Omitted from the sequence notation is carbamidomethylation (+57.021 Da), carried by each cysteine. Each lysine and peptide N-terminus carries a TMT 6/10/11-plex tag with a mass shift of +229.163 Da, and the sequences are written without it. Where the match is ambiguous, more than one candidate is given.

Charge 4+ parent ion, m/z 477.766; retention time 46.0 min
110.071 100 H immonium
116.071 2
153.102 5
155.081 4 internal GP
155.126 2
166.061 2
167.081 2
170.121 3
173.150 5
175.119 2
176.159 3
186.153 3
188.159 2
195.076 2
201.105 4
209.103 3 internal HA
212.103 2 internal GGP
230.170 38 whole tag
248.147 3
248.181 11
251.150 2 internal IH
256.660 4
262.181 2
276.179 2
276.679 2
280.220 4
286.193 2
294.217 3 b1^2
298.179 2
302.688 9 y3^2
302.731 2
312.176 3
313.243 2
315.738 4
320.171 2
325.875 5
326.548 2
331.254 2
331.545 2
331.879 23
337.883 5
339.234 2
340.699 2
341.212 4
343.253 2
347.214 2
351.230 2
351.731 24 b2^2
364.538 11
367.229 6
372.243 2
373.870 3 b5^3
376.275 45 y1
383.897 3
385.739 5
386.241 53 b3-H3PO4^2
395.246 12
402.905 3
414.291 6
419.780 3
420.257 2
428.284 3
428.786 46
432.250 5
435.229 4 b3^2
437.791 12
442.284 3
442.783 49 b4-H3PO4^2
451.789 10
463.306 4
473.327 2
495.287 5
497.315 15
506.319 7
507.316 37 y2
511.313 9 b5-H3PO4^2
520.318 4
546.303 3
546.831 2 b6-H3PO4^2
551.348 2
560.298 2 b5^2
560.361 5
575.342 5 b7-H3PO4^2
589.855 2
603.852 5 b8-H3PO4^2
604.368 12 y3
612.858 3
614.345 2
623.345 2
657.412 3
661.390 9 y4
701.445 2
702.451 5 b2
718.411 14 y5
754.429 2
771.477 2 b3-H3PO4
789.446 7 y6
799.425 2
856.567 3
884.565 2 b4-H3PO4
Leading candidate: KDS[Phospho]IHAGGPMK, probability 99%
PTMs: phosphorylation on S3
Theoretical neutral mass: 1907.0309 Da
Cleavages seen: 9 of 10
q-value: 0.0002
Protein match: Serine/threonine-protein phosphatase 2B catalytic subunit gamma isoform (PPP3CC, P48454)
Organism: Homo sapiens
Observed mass: 1907.035 Da
Residues whose order the peaks leave open: I4-H5

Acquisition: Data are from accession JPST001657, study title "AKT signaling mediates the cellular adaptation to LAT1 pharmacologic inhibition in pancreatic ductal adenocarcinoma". Sample source (organism): Homo sapiens. Protein digestion was performed with trypsin. Recorded on Q Exactive.